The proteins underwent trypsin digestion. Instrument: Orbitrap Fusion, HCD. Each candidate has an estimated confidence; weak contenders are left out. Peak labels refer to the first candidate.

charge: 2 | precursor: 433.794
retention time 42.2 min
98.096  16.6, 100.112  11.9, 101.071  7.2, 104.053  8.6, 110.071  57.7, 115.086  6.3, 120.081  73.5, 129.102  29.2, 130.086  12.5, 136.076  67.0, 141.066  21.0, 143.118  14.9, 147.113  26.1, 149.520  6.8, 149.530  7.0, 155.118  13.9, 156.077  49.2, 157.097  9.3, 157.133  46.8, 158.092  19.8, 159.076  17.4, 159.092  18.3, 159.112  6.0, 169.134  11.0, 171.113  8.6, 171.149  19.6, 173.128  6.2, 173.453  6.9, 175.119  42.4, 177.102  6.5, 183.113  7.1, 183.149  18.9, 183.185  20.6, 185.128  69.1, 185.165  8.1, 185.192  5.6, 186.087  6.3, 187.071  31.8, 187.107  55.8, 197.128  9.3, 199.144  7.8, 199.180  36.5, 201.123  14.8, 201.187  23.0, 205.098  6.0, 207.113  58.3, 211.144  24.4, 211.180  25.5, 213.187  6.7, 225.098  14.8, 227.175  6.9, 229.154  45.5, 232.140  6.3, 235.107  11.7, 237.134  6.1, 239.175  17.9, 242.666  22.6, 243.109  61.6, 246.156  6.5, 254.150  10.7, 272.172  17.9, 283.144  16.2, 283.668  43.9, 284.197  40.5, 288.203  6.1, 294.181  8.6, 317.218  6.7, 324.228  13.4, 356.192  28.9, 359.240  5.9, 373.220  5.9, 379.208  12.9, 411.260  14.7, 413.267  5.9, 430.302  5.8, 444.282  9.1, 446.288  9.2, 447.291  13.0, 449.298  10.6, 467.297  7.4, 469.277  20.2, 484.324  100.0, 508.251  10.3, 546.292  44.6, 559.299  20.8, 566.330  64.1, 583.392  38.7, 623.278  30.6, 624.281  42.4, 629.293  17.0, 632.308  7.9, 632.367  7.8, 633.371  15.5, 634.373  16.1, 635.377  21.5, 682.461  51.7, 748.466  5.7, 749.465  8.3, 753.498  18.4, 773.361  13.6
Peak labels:
- 157.133: a2
- 158.092: y1-NH3
- 175.119: y1
- 185.128: b2
- 242.666: y4 2+
- 284.197: b3
- 288.203: y2
- 467.297: y4-NH3
- 484.324: y4
- 583.392: y5
- 682.461: y6
- 753.498: y7
Match: LAVVPVLR, secure
Monoisotopic mass: 865.5749 Da | Share of listed intensity explained: 22% | Backbone bonds with an ion: 6 of 7